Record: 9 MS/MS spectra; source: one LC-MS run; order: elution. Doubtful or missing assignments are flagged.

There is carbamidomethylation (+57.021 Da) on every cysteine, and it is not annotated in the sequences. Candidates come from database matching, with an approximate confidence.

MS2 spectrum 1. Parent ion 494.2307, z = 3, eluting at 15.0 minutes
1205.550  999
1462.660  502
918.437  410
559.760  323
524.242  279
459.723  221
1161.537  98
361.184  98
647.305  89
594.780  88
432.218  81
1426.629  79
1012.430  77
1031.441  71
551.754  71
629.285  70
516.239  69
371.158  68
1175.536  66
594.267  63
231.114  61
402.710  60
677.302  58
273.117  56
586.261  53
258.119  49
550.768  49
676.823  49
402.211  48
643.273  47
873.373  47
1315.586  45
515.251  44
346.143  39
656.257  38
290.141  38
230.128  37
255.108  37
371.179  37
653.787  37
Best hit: QFSAEDRNTAADR
Chance of being right: 99%
Alternative assignments: none
PTMs: none
Bond coverage: 11 of 12
From protein: TonB-dependent outer membrane channel HutA (hutA, A0A0H3CA06)
Fragment annotation: b2-H2O at 258.119, y2-NH3 at 273.117, y2 at 290.141, b3-NH3 at 346.143, y3 at 361.184, y7 2+ at 402.211, y4 at 432.218, y8 2+ at 459.723, y5-H2O at 515.251, y5-NH3 at 516.239, y9 2+ at 524.242, y10-H2O 2+ at 550.768, b10-H2O 2+ at 551.754, y10 2+ at 559.760, y11-H2O 2+ at 594.267, y6 at 647.305, b12 2+ at 653.787, y12 2+ at 676.823, y8 at 918.437, b9-H2O at 1031.441, y11 at 1205.550

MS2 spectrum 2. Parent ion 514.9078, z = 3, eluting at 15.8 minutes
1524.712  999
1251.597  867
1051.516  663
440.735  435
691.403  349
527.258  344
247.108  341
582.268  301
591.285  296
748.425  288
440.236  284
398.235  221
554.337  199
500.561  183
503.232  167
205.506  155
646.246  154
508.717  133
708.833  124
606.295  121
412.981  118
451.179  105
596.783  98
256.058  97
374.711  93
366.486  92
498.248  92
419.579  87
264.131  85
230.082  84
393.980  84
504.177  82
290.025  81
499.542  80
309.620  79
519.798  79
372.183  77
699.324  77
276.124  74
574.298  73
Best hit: TLM[Oxidation]GEDASESLFAR
Chance of being right: 60%
Alternative assignments: none
Fragment annotation: y8 2+ at 440.735, y9 2+ at 498.248, y11-H2O 2+ at 582.268, y11 2+ at 591.285

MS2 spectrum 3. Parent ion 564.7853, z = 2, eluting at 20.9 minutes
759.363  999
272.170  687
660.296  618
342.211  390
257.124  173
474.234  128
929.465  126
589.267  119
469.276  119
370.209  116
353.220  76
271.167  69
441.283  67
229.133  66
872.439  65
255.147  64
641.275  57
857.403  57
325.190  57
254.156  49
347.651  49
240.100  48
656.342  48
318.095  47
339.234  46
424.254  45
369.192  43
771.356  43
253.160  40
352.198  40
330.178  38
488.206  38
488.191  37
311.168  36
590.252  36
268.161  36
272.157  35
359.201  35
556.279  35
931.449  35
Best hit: AGAGIVADSDPR
Chance of being right: 99%
Alternative assignments: none
PTMs: none
Bond coverage: 7 of 11
From protein: Para-aminobenzoate synthetase component I (CCNA_03048, A0A0H3CAL9)
Fragment annotation: y2-NH3 at 255.147, b4 at 257.124, y2 at 272.170, internal-DSD at 318.095, a5 at 342.211, b5-H2O at 352.198, y3-H2O at 369.192, b5 at 370.209, a6 at 441.283, b6 at 469.276, y4 at 474.234, prec-NH3 2+ at 556.279, y5 at 589.267, y6 at 660.296, y7 at 759.363, b10 at 857.403, y8 at 872.439, y9 at 929.465

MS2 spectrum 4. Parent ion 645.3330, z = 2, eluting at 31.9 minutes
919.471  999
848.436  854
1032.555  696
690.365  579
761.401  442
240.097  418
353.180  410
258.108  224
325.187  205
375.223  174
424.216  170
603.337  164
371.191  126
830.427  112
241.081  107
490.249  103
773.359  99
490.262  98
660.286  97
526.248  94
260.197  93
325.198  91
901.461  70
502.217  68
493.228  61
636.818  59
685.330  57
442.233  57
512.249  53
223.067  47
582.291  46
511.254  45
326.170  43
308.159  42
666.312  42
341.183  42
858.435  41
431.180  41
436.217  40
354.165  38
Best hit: EQIASASLDDLK
Chance of being right: 99%
Alternative assignments: none
PTMs: none
Bond coverage: 9 of 11
From protein: Peptidase, M16 family (CCNA_02721, A0A0H3CCX1)
Fragment annotation: b2-H2O at 240.097, b2-NH3 at 241.081, b2 at 258.108, y2 at 260.197, b3-H2O at 353.180, b3-NH3 at 354.165, b3 at 371.191, y3 at 375.223, b4-H2O at 424.216, internal-SLDD at 431.180, b4 at 442.233, y4 at 490.249, b5-H2O at 511.254, b6-H2O at 582.291, y5 at 603.337, prec-NH3 2+ at 636.818, y6 at 690.365, y7 at 761.401, y8-H2O at 830.427, y8 at 848.436, y9-H2O at 901.461, y9 at 919.471, y10 at 1032.555

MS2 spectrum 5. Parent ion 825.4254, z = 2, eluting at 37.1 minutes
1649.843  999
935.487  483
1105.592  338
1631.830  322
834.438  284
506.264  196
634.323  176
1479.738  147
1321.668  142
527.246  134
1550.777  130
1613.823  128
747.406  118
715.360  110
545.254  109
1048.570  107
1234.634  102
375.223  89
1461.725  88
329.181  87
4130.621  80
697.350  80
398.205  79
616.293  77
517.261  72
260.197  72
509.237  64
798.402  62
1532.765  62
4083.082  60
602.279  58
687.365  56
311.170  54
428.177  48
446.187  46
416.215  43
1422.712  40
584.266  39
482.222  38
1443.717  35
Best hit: VAGTSEGLTSLQMDIK
Chance of being right: 99%
Alternative assignments: none
PTMs: none
Bond coverage: 14 of 15
From protein: Polyribonucleotide nucleotidyltransferase (pnp, B8GWZ0)
Fragment annotation: y2 at 260.197, b4-H2O at 311.170, b4 at 329.181, y3 at 375.223, b5-H2O at 398.205, b5 at 416.215, y4 at 506.264, a6 at 517.261, b6-H2O at 527.246, b6 at 545.254, b7-H2O at 584.266, b7 at 602.279, y5 at 634.323, a8 at 687.365, b8-H2O at 697.350, b8 at 715.360, y6 at 747.406, b9-H2O at 798.402, y7 at 834.438, y8 at 935.487, y9 at 1048.570, y10 at 1105.592, y11 at 1234.634, y12 at 1321.668, y13 at 1422.712, y14-H2O at 1461.725, y14 at 1479.738, y15-H2O at 1532.765, y15 at 1550.777, prec at 1649.843

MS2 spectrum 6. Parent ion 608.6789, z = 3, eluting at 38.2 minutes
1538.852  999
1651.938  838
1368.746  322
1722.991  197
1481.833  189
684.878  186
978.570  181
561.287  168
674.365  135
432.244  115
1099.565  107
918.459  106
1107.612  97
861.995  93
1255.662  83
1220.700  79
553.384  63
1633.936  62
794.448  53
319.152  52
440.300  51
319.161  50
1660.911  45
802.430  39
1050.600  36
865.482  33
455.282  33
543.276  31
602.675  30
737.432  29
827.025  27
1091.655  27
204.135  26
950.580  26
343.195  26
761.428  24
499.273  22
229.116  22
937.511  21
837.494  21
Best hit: TALGLLRPEAGAIELDGK
Chance of being right: 99%
Alternative assignments: none
PTMs: none
Bond coverage: 13 of 17
From protein: Organic solvent resistance transport system ATP-binding protein (CCNA_03810, A0A0H3CG33)
Fragment annotation: y2 at 204.135, internal-LD at 229.116, y3 at 319.161, b4 at 343.195, y4 at 432.244, internal-GLLR at 440.300, y5-H2O at 543.276, y5 at 561.287, prec-H2O 3+ at 602.675, y6 at 674.365, y13 2+ at 684.878, y8 at 802.430, y17 2+ at 861.995, y11 at 1099.565, y12 at 1255.662, y13 at 1368.746, y14 at 1481.833, y15 at 1538.852, y16-H2O at 1633.936, y16 at 1651.938, y17 at 1722.991

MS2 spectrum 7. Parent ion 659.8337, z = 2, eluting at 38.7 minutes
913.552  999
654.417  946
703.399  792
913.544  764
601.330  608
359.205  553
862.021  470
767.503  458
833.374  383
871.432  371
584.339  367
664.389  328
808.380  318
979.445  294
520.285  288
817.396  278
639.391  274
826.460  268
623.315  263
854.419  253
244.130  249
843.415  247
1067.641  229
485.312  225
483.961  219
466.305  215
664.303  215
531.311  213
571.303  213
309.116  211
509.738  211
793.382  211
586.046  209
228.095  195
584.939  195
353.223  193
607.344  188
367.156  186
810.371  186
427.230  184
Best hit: LGGLDDFEIPSR
Chance of being right: 60%
Alternative assignments: none
Fragment annotation: y3 at 359.205, y5 at 601.330
Likely co-fragmented peptide: KELLGIIGDKPITAAELAK, 3+, precursor 660.73. Ions: y5 at 531.311, b6 at 654.417, y7 at 703.399, b7 at 767.503, b10 at 1067.641

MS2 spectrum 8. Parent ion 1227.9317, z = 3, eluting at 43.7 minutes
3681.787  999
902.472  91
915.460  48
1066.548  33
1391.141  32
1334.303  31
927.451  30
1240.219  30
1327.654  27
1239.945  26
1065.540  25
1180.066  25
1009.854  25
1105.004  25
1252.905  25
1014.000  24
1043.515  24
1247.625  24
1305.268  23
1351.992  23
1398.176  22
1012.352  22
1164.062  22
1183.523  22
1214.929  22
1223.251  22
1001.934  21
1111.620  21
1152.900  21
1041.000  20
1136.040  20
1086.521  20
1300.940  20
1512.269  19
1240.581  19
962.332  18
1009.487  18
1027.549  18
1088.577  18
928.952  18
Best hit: DLVVSM[Oxidation]LNQATGLHCPTPEGAFYVYPSCAGLIGK
Chance of being right: 60%
Alternative assignments: none
Fragment annotation: y9 at 902.472, b17 2+ at 927.451, y19 2+ at 1014.000, y10 at 1065.540, y10 isotope at 1066.548, y12 at 1327.654, prec at 3681.787

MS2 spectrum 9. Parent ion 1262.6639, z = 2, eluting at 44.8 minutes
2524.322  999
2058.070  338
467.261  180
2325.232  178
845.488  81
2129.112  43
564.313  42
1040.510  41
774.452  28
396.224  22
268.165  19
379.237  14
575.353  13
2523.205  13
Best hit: AQPVAPPIAPGVTVWPYSSFGPTGK
Chance of being right: 90%
Alternative assignments: none
PTMs: none
Bond coverage: 7 of 24
From protein: Peptidase, M16 family (CCNA_02721, A0A0H3CCX1)
Fragment annotation: internal-PVA at 268.165, internal-APPI at 379.237, b4 at 396.224, b5 at 467.261, b6 at 564.313, internal-PVAPPI at 575.353, b8 at 774.452, b9 at 845.488, y10 at 1040.510, y20 at 2058.070, y21 at 2129.112, y23 at 2325.232, prec at 2524.322

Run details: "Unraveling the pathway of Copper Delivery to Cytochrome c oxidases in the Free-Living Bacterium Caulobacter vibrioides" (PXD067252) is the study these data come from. The analysed material came from Caulobacter vibrioides NA1000. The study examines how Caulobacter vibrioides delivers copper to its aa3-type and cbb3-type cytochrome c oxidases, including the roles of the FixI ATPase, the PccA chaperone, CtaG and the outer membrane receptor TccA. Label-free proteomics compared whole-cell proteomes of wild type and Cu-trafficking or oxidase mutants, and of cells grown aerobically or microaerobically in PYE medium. Experimental condition: strain: NA1000; material: whole cells. Digestion protease: trypsin. Note that the instrument was timsTOF Pro.